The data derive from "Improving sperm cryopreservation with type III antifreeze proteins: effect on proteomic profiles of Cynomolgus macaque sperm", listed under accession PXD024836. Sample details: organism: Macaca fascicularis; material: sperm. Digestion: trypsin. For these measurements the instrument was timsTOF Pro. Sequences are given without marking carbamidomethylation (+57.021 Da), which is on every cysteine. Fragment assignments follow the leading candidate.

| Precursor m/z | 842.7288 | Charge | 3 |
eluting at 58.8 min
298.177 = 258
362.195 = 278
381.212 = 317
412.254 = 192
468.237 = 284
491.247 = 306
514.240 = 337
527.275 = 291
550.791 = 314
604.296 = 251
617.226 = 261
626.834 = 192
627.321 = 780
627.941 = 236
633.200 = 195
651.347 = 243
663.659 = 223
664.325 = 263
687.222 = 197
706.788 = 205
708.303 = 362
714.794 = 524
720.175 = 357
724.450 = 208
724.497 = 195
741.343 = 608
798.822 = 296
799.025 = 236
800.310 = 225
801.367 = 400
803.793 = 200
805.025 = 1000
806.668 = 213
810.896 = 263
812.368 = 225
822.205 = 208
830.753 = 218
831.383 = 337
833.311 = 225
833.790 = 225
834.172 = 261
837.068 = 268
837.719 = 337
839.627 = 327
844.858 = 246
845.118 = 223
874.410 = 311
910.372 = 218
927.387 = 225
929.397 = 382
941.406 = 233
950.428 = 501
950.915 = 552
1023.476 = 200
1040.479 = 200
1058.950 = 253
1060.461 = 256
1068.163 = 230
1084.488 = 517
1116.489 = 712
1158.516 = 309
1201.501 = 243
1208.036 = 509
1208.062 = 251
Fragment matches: b3 (298.177) | b6 (627.321) | y11²⁺ (714.794) | y5 (741.343) | y20³⁺ (805.025) | y6 (812.368) | parent-NH3³⁺ (837.068) | y7-NH3 (910.372) | y7 (927.387) | y15-H2O²⁺ (941.406) | y15²⁺ (950.428) | y8-NH3 (1023.476) | y8 (1040.479) | y19²⁺ (1158.516)
Ranked matches:
1) IPSITDPNFINNCLDAHNEWR (90%)
Molecular formula: C110H164N32O35S
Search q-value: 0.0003